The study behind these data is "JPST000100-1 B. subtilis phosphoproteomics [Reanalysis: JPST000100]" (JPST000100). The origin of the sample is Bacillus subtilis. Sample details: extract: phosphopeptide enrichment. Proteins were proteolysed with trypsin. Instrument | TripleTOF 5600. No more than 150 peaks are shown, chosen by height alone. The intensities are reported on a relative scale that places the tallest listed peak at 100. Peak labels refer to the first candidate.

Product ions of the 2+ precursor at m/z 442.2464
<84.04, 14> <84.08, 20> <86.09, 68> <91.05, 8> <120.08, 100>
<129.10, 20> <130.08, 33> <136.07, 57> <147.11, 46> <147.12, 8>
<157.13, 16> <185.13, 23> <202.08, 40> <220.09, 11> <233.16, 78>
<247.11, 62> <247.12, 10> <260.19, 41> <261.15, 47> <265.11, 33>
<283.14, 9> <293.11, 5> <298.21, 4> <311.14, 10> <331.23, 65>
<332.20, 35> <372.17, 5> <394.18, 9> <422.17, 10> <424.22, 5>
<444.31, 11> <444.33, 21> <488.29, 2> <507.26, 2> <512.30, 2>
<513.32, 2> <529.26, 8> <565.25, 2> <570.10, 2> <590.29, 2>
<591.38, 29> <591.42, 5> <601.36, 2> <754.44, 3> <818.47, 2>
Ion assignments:
ion	m/z
imm L/I	86.09
y2+	260.19
a2+	265.11
b2+	293.11
y3+	331.23
int. FIA	332.20
b3-H2O+	422.17
int. YFI	424.22
y4+	444.33
y5+	591.38
y6+	754.44
Best match: EYFIAIK
ID confidence: firm, 99%
Next best: none
Molecular formula: C44H66N8O11 | Backbone bonds with an ion: 5 of 6 | Protein match: Isocitrate dehydrogenase [NADP] (icd, P39126)